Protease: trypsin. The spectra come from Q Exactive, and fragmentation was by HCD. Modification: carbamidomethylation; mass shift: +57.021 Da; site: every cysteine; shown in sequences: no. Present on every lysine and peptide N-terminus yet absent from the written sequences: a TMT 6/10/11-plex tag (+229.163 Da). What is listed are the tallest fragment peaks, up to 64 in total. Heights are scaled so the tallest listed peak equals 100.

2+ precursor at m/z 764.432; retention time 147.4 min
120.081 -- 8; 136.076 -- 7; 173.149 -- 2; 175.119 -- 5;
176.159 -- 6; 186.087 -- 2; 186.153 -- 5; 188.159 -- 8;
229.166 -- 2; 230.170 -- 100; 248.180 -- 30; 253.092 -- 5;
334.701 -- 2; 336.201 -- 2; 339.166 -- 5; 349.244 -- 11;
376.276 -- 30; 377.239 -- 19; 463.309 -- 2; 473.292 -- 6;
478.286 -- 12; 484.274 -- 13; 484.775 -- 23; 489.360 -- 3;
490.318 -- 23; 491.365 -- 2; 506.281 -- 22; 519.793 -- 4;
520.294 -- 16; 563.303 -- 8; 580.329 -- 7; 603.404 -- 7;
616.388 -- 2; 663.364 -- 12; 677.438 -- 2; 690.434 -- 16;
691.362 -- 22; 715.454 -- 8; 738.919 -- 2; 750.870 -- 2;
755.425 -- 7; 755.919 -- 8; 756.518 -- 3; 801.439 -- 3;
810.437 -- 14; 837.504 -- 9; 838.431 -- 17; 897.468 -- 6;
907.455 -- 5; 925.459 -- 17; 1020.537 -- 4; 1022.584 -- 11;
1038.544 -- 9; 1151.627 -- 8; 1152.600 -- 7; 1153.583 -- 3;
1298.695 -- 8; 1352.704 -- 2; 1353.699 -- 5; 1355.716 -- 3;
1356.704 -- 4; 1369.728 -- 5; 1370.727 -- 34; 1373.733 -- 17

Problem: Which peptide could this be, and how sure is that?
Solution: FEGQFSINK, probability 0.99

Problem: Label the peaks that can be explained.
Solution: 230.170 tag ion, 376.276 y1+, 490.318 y2+, 506.281 b2+, 691.362 b4+, 377.239 b1+, 838.431 b5+, 925.459 b6+, 690.434 y4+, 810.437 a5+, 663.364 a4+, 478.286 a2+, 1022.584 y7+, 349.244 a1+, 837.504 y5+, 1038.544 b7+, 563.303 b3+, 120.081 immonium F, 755.919 precursor-NH3++, 1151.627 y8+, 755.425 precursor-H2O++, 603.404 y3+, 897.468 a6+, 473.292 y2-NH3+, 907.455 b6-H2O+, 1020.537 b7-H2O+, 186.087 int(GQ)

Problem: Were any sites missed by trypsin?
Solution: None were missed.